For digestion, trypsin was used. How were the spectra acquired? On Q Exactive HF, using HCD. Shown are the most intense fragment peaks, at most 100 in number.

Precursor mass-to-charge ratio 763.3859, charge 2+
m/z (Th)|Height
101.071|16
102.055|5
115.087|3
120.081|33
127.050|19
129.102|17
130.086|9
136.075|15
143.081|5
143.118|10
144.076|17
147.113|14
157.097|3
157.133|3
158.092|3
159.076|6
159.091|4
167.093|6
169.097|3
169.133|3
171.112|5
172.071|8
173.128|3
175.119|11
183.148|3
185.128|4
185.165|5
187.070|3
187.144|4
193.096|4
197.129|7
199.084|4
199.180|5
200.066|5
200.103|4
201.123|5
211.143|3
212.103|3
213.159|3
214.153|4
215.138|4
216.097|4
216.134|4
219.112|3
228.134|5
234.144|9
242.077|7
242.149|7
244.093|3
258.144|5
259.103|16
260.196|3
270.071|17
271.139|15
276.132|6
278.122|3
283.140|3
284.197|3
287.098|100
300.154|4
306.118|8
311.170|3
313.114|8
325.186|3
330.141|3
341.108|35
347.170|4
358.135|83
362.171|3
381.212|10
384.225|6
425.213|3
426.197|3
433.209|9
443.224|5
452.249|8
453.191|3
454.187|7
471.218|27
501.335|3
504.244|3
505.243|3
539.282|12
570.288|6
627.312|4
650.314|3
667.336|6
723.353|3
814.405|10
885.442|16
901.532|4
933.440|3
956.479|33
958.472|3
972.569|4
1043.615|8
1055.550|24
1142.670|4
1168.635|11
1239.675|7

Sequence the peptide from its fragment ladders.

With m/z 763.3859 and charge 2+, the precursor has a neutral mass of 1524.757 Da.

The y ions, taken from the C-terminus, build up from water plus a proton (19.018):
y1 147.113: +128.095 = K
y2 234.144: +87.031 = S
y3 381.212: +147.068 = F
y4 452.249: +71.037 = A
y5 539.282: +87.033 = S
y6 667.336: +128.054 = Q
y7 814.405: +147.069 = F
y8 885.442: +71.037 = A
y9 956.479: +71.037 = A
y10 1055.550: +99.071 = V
y11 1168.635: +113.085 = L/I
y12 1239.675: +71.040 = A
Gap between the last y ion and the whole peptide (MH+): 286.09 = a gap, left open

b series, N-terminal residue first, counted from a proton (1.007):
b1 172.071: +171.064 = N with the terminal +57.02
b2 287.098: +115.027 = D
b3 358.135: +71.037 = A
b4 471.218: +113.083 = L/I
b5 570.288: +99.070 = V

The matching peptide is (cam)-NDALVAAFQSAFSK; 1524.757 Da is its calculated mass. Telling L from I takes more than these masses.

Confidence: strong
Peak annotations: 147.113 (y1), 234.144 (y2), 381.212 (y3), 452.249 (y4), 539.282 (y5), 667.336 (y6), 814.405 (y7), 885.442 (y8), 443.224 (y8++), 956.479 (y9), 1055.550 (y10), 1168.635 (y11), 1239.675 (y12), 172.071 (b1), 287.098 (b2), 358.135 (b3), 471.218 (b4), 570.288 (b5), 129.102 (y1-H2O), 130.086 (y1-NH3), 216.134 (y2-H2O), 650.314 (y6-NH3), 270.071 (b2-NH3), 341.108 (b3-NH3), 144.076 (a1), 259.103 (a2), 330.141 (a3), 115.087 (AA-CO internal), 143.081 (AA internal), 143.118 (VA-CO internal), 157.133 (AL-CO internal), 159.076 (SA internal), 171.112 (VA internal), 185.128 (AL internal), 185.165 (LV-CO internal), 187.070 (DA internal), 213.159 (LV internal), 216.097 (QS internal), 219.112 (AF internal), 242.149 (VAA internal), 276.132 (FQ internal), 284.197 (ALV internal), 300.154 (DAL internal), 347.170 (AFQ internal), 101.071 (immonium Q), 120.081 (immonium F)